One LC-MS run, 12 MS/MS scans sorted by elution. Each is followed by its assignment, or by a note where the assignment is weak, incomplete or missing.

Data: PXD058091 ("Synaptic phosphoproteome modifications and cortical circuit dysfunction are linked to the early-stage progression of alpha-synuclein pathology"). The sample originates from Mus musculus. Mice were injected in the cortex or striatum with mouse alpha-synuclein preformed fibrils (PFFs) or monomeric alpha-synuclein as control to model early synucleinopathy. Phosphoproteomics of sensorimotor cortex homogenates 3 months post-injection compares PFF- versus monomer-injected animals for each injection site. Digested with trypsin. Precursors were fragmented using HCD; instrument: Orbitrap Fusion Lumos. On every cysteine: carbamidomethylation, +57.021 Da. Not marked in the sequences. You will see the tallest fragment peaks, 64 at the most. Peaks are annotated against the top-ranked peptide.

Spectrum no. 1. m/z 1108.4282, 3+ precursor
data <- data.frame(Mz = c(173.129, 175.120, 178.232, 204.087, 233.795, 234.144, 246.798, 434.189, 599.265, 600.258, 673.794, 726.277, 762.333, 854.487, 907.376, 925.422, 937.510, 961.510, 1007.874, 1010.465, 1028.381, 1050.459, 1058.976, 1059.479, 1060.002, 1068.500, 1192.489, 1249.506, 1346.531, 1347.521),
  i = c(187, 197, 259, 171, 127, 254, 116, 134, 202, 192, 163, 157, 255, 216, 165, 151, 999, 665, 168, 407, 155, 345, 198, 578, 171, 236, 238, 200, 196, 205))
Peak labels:
* 234.144 = y(2)
* 599.265 = y(5)
* 762.333 = y(6)
* 1192.489 = y(12)
* 1249.506 = y(13)
* 1346.531 = y(14)
* 673.794 = y(14)++
* 600.258 = b(6)
* 907.376 = b(9)
* 1028.381 = b(19)-H2O++
Possible identities:
#1 GYGHGQGSYSSYSNSYNS[+79.9663]PGGGGGSDYSYDSK with an M+1 precursor (prob. 0.40)
#2 GYGHGQGSYSS[+79.9663]YSNSYNSPGGGGGSDYSYDSK with an M+1 precursor (prob. 0.10)
#3 GYGHGQGSYSSYSNS[+79.9663]YNSPGGGGGSDYSYDSK with an M+1 precursor (prob. 0.10)
#4 GYGHGQGSYSSYS[+79.9663]NSYNSPGGGGGSDYSYDSK with an M+1 precursor (prob. 0.10)

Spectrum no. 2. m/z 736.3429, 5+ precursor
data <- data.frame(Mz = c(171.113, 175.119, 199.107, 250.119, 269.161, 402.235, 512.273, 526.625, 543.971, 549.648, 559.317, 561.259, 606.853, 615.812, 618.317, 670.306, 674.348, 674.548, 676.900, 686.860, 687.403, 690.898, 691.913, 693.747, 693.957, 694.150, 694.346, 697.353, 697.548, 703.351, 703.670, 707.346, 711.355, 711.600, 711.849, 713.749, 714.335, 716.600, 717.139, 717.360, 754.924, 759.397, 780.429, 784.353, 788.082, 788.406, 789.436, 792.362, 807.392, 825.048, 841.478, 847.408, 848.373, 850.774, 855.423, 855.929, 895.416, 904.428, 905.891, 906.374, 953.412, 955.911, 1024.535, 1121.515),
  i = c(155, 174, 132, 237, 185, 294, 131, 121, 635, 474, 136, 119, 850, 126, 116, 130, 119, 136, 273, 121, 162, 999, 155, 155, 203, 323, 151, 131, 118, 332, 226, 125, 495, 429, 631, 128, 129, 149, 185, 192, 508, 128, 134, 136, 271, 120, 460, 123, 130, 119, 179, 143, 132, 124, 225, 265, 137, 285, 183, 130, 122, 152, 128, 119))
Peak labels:
* 269.161 = y(2)
* 1121.515 = y(10)
* 561.259 = y(10)++
* 953.412 = y(17)++
* 606.853 = b(12)++
* 690.898 = b(14)++
* 754.924 = b(15)++
* 512.273 = y(10)-H3PO4++
* 789.436 = b(16)-H3PO4++
Possible identities:
#1 AQGIRPRPPPAAPAQS[+79.9663]PPQS[+79.9663]PAHSPPGS[+79.9663]PVHTHI (prob. 0.30)
#2 AQGIRPRPPPAAPAQS[+79.9663]PPQSPAHS[+79.9663]PPGS[+79.9663]PVHTHI (prob. 0.15)
#3 AQGIRPRPPPAAPAQS[+79.9663]PPQS[+79.9663]PAHSPPGSPVHT[+79.9663]HI (prob. 0.10)
#4 AQGIRPRPPPAAPAQS[+79.9663]PPQSPAHS[+79.9663]PPGSPVHT[+79.9663]HI (prob. 0.05)

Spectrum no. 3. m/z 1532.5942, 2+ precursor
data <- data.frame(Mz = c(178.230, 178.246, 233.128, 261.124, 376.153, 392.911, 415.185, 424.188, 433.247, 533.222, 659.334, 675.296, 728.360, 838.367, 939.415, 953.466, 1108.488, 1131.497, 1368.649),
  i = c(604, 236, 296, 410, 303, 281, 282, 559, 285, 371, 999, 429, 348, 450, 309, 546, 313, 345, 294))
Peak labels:
* 433.247 = y(4)
* 659.334 = y(6)
* 1108.488 = y(11)
* 415.185 = b(4)
* 675.296 = b(6)
* 838.367 = b(7)
* 939.415 = b(8)
* 728.360 = y(7)-H3PO4
* 953.466 = y(10)-H3PO4
* 233.128 = PY-CO internal
* 261.124 = PY internal
* 376.153 = DPY internal
* 424.188 = PYY internal
Possible identities:
#1 LGEDPYYTEN[+0.9840]GGGQGY[+79.9663]SSGPGAS[+79.9663]PETQGK (prob. 0.75)

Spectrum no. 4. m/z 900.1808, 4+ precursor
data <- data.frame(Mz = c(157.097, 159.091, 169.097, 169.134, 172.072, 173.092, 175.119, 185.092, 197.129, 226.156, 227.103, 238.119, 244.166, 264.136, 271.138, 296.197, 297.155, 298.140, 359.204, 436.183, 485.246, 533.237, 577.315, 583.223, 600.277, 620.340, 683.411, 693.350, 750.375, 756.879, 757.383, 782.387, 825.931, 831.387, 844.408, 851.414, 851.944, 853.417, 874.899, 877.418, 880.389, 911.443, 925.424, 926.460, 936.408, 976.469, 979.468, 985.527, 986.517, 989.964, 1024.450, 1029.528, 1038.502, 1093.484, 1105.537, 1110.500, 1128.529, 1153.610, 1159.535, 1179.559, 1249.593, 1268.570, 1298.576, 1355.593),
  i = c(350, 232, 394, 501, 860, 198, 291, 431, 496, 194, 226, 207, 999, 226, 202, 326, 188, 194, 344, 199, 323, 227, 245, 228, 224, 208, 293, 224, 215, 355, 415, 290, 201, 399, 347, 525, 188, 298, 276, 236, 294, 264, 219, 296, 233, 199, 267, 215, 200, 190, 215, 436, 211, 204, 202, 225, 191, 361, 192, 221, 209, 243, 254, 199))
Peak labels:
* 244.166 = y(2)
* 683.411 = y(7)
* 985.527 = y(11)
* 1153.610 = y(13)
* 577.315 = y(13)++
* 185.092 = b(2)
* 226.156 = y(2)-H2O
* 157.097 = a(2)
Possible identities:
#1 SPSPPPDGSPAAT[+79.9663]PEIRVN[+0.9840]HEPEPASGASPGATIPK with an M+1 precursor (prob. 0.25)
#2 SPSPPPDGS[+79.9663]PAATPEIRVNHEPEPASGASPGATIPK with an M+2 precursor (prob. 0.20)
#3 SPSPPPDGSPAAT[+79.9663]PEIRVNHEPEPASGASPGATIPK with an M+2 precursor (prob. 0.10)
#4 SPS[+79.9663]PPPDGSPAATPEIRVNHEPEPASGASPGATIPK with an M+2 precursor (prob. 0.05)

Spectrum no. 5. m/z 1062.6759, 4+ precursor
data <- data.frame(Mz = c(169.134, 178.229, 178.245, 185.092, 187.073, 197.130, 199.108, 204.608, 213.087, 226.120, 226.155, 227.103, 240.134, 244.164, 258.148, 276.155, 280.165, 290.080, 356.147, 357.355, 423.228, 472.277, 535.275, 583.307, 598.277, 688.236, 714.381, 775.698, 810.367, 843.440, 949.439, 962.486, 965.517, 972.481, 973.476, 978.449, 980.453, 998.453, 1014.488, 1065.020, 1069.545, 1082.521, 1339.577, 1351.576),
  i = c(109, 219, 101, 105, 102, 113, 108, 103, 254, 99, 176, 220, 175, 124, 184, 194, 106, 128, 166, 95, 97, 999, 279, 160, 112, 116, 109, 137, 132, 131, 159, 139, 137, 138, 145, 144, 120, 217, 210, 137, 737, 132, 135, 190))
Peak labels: no ion series assigned
Possible identities: unknown

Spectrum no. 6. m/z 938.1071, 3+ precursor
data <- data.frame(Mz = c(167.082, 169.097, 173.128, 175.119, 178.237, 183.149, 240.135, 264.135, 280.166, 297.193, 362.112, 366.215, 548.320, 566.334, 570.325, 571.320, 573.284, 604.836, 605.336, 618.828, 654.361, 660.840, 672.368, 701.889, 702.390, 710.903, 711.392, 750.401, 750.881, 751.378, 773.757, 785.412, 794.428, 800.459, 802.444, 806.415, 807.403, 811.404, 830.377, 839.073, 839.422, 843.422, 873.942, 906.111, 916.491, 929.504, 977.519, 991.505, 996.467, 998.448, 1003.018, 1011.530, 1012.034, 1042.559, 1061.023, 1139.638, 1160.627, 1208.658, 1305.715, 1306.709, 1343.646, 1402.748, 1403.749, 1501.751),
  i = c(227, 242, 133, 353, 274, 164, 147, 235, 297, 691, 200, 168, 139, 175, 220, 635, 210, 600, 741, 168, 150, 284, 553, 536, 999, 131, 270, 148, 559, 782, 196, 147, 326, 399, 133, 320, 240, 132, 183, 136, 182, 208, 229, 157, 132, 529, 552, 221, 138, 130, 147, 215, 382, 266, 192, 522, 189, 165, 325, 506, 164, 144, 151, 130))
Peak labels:
* 175.119 = y(1)
* 571.320 = y(5)
* 672.368 = y(6)
* 800.459 = y(7)
* 929.504 = y(8)
* 1139.638 = y(10)
* 570.325 = y(10)++
* 750.881 = y(13)++
* 654.361 = y(6)-H2O
* 1208.658 = y(11)-H3PO4
* 604.836 = y(11)-H3PO4++
* 1305.715 = y(12)-H3PO4
* 701.889 = y(13)-H3PO4++
* 280.166 = b(3)-H2O
* 566.334 = b(6)-H3PO4
* 830.377 = b(8)-H2O
* 173.128 = a(2)
* 297.193 = PAK internal
* 362.112 = PPS[+79.9663] internal
* 605.336 = y(11)-H3PO4++ isotope
* 751.378 = y(13)++ isotope
* 1306.709 = y(12)-H3PO4 isotope
Possible identities:
#1 LSPAKS[+79.9663]PSLS[+79.9663]PSPPS[+79.9663]PIEKTPLGER (prob. 0.20)
#2 LSPAKS[+79.9663]PSLSPS[+79.9663]PPS[+79.9663]PIEKTPLGER (prob. 0.20)
#3 LS[+79.9663]PAKSPSLS[+79.9663]PSPPS[+79.9663]PIEKTPLGER (prob. 0.10)
#4 LS[+79.9663]PAKSPSLSPS[+79.9663]PPS[+79.9663]PIEKTPLGER (prob. 0.10)

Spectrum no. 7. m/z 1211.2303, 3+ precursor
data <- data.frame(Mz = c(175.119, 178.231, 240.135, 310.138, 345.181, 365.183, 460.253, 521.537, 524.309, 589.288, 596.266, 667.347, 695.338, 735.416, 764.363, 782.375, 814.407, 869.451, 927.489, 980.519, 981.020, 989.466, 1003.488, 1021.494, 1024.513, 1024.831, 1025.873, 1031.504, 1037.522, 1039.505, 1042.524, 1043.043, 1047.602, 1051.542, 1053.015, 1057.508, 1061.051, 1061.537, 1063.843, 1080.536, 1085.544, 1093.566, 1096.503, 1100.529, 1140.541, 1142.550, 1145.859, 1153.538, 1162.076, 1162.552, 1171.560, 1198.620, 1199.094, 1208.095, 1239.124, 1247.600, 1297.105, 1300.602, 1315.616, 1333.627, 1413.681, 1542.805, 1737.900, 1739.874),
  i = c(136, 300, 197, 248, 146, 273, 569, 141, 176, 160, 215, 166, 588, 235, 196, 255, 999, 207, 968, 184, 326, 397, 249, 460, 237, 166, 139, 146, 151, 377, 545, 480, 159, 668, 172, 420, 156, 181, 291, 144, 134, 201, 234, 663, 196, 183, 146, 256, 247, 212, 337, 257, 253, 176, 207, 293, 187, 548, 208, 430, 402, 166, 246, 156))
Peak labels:
* 175.119 = y(1)
* 460.253 = y(4)
* 589.288 = y(5)
* 814.407 = y(7)
* 927.489 = y(8)
* 1042.524 = y(9)
* 1171.560 = y(10)
* 1300.602 = y(11)
* 1413.681 = y(12)
* 1737.900 = y(15)
* 869.451 = y(15)++
* 1003.488 = y(17)++
* 1100.529 = y(19)++
* 345.181 = b(3)
* 782.375 = b(7)
* 1039.505 = b(10)
* 1024.513 = y(9)-H2O
* 1153.538 = y(10)-H2O
* 1051.542 = y(19)-H3PO4++
* 1247.600 = y(22)-H3PO4++
* 240.135 = b(2)-H2O
* 764.363 = b(7)-H2O
* 1021.494 = b(10)-H2O
* 1333.627 = b(13)-H3PO4
* 310.138 = PPD internal
* 596.266 = PPDQSA internal
Possible identities:
#1 EKSPPDQSAVPNT[+79.9663]PPST[+79.9663]PVKLEEDLPQEPTSR with an M+1 precursor (prob. 0.70)
#2 EKSPPDQSAVPNT[+79.9663]PPS[+79.9663]TPVKLEEDLPQEPTSR with an M+1 precursor (prob. 0.30)
From protein: Alpha-adducin (Add1, Q9QYC0)

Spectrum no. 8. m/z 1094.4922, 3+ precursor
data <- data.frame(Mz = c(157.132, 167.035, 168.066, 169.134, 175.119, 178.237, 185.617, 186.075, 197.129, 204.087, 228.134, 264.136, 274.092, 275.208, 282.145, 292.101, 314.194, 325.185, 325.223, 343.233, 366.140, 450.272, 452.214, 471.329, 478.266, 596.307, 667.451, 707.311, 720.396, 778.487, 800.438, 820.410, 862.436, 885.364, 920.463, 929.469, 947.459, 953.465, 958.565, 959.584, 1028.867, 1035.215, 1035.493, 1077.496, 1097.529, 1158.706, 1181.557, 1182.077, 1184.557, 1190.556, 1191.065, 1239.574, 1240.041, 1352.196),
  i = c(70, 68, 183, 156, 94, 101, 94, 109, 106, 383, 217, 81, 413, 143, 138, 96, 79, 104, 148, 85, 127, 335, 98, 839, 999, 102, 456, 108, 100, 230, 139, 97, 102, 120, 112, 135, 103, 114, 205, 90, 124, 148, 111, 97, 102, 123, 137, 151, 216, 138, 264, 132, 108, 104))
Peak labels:
* 275.208 = y(2)
* 471.329 = y(4)
* 667.451 = y(6)
* 958.565 = y(8)
* 228.134 = b(2)
* 325.185 = b(3)
* 778.487 = y(7)-NH3
* 1240.041 = y(23)-NH3++
* 325.223 = PVK internal
* 452.214 = PPGAE internal
Possible identities:
#1 VQPPS[+79.9663]PVPPGAEASDSS[+79.9663]DDESLYQPVPVKK with an M+1 precursor (prob. 0.10)
#2 VQPPS[+79.9663]PVPPGAEAS[+79.9663]DSSDDESLYQPVPVKK with an M+1 precursor (prob. 0.10)
#3 VQPPS[+79.9663]PVPPGAEASDS[+79.9663]SDDESLYQPVPVKK with an M+1 precursor (prob. 0.10)
#4 VQPPSPVPPGAEAS[+79.9663]DSS[+79.9663]DDESLYQPVPVKK with an M+1 precursor (prob. 0.10)

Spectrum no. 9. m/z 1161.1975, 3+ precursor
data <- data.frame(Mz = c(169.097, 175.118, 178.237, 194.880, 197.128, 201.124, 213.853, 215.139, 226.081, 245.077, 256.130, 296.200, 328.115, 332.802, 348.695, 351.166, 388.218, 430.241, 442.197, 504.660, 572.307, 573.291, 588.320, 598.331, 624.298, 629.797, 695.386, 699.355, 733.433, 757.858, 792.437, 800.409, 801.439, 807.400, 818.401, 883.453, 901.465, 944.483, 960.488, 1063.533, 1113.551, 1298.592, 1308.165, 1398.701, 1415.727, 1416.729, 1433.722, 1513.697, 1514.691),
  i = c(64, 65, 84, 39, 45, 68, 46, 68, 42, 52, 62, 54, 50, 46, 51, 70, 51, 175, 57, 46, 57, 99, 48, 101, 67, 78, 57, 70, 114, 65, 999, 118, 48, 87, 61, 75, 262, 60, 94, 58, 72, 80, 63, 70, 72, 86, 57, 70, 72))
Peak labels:
* 175.118 = y(1)
* 430.241 = y(4)
* 598.331 = y(6)
* 695.386 = y(7)
* 792.437 = y(8)
* 629.797 = y(12)++
* 1513.697 = y(15)
* 388.218 = b(4)
* 572.307 = b(6)
* 800.409 = b(8)
* 901.465 = b(9)
* 1113.551 = b(11)
* 1063.533 = y(11)-H3PO4
* 1415.727 = y(15)-H3PO4
* 169.097 = b(2)-NH3
* 883.453 = b(9)-H2O
* 818.401 = b(16)-H3PO4++
* 197.128 = LT-H2O internal
* 215.139 = LT internal
* 256.130 = PAS internal
* 328.115 = PDD internal
* 1416.729 = y(15)-H3PO4 isotope
* 1514.691 = y(15) isotope
Possible identities:
#1 KGTTPSDLTPDDS[+79.9663]PLQSFPASPTST[+79.9663]PPPAPASR with an M+1 precursor (prob. 0.35)
#2 KGTTPSDLTPDDS[+79.9663]PLQSFPASPTS[+79.9663]TPPPAPASR with an M+1 precursor (prob. 0.20)
#3 KGTTPSDLTPDDS[+79.9663]PLQSFPASPT[+79.9663]STPPPAPASR with an M+1 precursor (prob. 0.15)
#4 KGTTPSDLTPDDS[+79.9663]PLQSFPAS[+79.9663]PTSTPPPAPASR with an M+1 precursor (prob. 0.10)

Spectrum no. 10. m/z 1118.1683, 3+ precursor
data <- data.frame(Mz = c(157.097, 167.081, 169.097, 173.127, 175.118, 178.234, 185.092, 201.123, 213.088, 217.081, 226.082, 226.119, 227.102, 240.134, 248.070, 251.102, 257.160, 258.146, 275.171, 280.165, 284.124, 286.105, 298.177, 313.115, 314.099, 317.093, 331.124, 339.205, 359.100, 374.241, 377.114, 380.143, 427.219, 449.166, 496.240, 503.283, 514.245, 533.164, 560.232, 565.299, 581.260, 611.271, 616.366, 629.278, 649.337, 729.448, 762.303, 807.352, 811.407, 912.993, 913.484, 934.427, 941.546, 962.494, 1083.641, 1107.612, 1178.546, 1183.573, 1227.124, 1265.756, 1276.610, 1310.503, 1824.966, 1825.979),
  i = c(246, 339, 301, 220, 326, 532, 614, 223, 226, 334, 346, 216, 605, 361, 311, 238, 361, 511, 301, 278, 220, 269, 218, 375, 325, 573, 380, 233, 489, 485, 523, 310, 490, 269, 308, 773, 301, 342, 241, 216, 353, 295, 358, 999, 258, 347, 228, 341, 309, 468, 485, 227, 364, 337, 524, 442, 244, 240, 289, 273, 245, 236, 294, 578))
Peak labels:
* 275.171 = y(2)
* 374.241 = y(3)
* 503.283 = y(4)
* 616.366 = y(5)
* 729.448 = y(6)
* 1083.641 = y(9)
* 257.160 = y(2)-H2O
* 258.146 = y(2)-NH3
* 1265.756 = y(11)-H3PO4
* 1824.966 = y(16)-H3PO4
* 912.993 = y(16)-H3PO4++
* 1227.124 = y(22)-H3PO4++
* 317.093 = b(3)-H2O
* 533.164 = b(5)-H2O
* 280.165 = PSI-H2O internal
* 284.124 = PEG internal
* 298.177 = PSI internal
* 359.100 = CSE-H2O internal
* 377.114 = CSE internal
* 380.143 = SEY internal
* 427.219 = PSIE internal
* 560.232 = PEGFE internal
* 629.278 = PSIESD internal
* 1825.979 = y(16)-H3PO4 isotope
Possible identities:
#1 SSCSEYSPSIESDPEGFEIS[+79.9663]PEKIIEVQK with an M+1 precursor (prob. 0.90)
Chemical formula: C141H220N33O57PS
Share of listed intensity explained: 45%
Bond coverage: 6 of 28
From protein: Protein piccolo (Pclo, Q9QYX7)
Stretches of unproven order: S1-S20, P21-K23, Q28-K29

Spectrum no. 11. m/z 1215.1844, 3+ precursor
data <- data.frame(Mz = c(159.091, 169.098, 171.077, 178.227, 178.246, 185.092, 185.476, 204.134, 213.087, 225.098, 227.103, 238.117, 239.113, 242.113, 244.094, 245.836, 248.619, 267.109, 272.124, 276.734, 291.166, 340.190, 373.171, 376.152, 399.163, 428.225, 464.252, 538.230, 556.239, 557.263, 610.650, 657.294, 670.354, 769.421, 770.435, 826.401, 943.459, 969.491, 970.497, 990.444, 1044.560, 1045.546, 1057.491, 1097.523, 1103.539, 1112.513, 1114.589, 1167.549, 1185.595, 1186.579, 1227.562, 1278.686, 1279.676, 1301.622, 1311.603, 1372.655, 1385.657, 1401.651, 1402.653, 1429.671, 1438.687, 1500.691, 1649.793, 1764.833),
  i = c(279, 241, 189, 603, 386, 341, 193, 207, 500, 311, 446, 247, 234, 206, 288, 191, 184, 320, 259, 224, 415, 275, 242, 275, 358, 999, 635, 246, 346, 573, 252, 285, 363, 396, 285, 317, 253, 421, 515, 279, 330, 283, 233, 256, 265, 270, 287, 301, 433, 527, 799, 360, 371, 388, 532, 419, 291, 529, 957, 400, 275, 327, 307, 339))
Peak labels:
* 204.134 = y(2)
* 291.166 = y(3)
* 428.225 = y(4)
* 557.263 = y(5)
* 670.354 = y(6)
* 769.421 = y(7)
* 969.491 = y(9)
* 1401.651 = y(13)
* 1301.622 = y(23)-H2O++
* 185.092 = b(2)-H2O
* 272.124 = b(3)-H2O
* 373.171 = b(4)-H2O
* 399.163 = PDW internal
* 159.091 = imm(W)
* 970.497 = y(9) isotope
* 1402.653 = y(13) isotope
Possible identities:
#1 TTSTSNPS[+79.9663]S[+79.9663]PAPDWYKDFVTDTDAEVLEHSGK with an M+1 precursor (prob. 0.20)
#2 TT[+79.9663]STSNPSS[+79.9663]PAPDWYKDFVTDTDAEVLEHSGK with an M+1 precursor (prob. 0.15)
#3 TTS[+79.9663]TSNPSS[+79.9663]PAPDWYKDFVTDTDAEVLEHSGK with an M+1 precursor (prob. 0.05)
#4 TTSTSNPSS[+79.9663]PAPDWY[+79.9663]KDFVTDTDAEVLEHSGK with an M+1 precursor (prob. 0.05)

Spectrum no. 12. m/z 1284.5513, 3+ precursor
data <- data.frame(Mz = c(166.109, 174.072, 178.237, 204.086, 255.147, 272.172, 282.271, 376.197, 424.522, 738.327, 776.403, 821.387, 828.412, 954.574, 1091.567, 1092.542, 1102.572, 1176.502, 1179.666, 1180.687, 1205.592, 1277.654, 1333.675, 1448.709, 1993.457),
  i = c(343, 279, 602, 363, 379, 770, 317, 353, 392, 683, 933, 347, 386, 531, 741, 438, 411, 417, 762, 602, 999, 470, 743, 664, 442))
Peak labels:
* 272.172 = y(2)
* 776.403 = y(7)
* 1091.567 = y(10)
* 1205.592 = y(12)
* 1333.675 = y(14)
* 1448.709 = y(15)
* 255.147 = y(2)-NH3
* 828.412 = y(17)-H2O++
Possible identities:
#1 EDAGT[+79.9663]QAGAQACVSVAVSPMS[+79.9663]PQDGAGGPAFSFQAAPR with an M+1 precursor (prob. 0.20)
#2 EDAGT[+79.9663]QAGAQACVSVAVS[+79.9663]PMSPQDGAGGPAFSFQAAPR with an M+1 precursor (prob. 0.20)
#3 EDAGTQAGAQACVSVAVS[+79.9663]PMS[+79.9663]PQDGAGGPAFSFQAAPR with an M+1 precursor (prob. 0.05)